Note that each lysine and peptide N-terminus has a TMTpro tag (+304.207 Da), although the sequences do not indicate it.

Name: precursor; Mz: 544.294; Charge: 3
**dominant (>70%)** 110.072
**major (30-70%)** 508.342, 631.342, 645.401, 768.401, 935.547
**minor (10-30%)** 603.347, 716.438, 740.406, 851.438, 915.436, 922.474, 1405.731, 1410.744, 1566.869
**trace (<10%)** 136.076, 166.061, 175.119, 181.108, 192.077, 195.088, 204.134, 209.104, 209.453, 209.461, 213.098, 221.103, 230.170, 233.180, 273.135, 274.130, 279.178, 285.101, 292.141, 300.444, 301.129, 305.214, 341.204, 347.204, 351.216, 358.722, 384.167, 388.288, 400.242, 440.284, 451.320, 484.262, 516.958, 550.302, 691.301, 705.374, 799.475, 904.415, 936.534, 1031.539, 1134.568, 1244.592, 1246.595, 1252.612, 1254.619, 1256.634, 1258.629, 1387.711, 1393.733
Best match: YYHM[Oxidation]AHGK
Match confidence: 99%
Modified residues: oxidation on M4
Monoisotopic mass: 1629.8583 Da
Explained intensity: 69%
Cleavages seen: 6 of 7
Protein match: Dihydrolipoyl dehydrogenase, mitochondrial (DLD, P09622)
Species: Homo sapiens
Peptide ends: one end was not made by the enzyme
Residues whose order the peaks leave open: Y1-Y2
Labelled peaks: 110.072 is immonium H | 136.076 is immonium Y | 181.108 is internal-AH-CO | 195.088 is internal-HG | 209.104 is internal-AH | 273.135 is internal-YH-CO | 285.101 is internal-HM[Oxidation] | 301.129 is internal-YH | 305.214 is whole tag | 358.722 is y4 2+ | 440.284 is a1 | 451.320 is y1 | 508.342 is y2 | 603.347 is a2 | 631.342 is b2 | 645.401 is y3 | 716.438 is y4 | 740.406 is a3 | 768.401 is b3 | 799.475 is y5-CH4SO | 851.438 is b4-CH4SO | 915.436 is b4 | 922.474 is b5-CH4SO | 936.534 is y6-CH4SO

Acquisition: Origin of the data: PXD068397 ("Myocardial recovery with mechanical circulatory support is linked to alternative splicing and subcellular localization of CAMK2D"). Material from Homo sapiens was analysed. Protease for the digest: trypsin. Acquisition was done on Q Exactive HF-X. Multiply charged fragments may be listed at their singly charged m/z, since the data were charge-deconvoluted.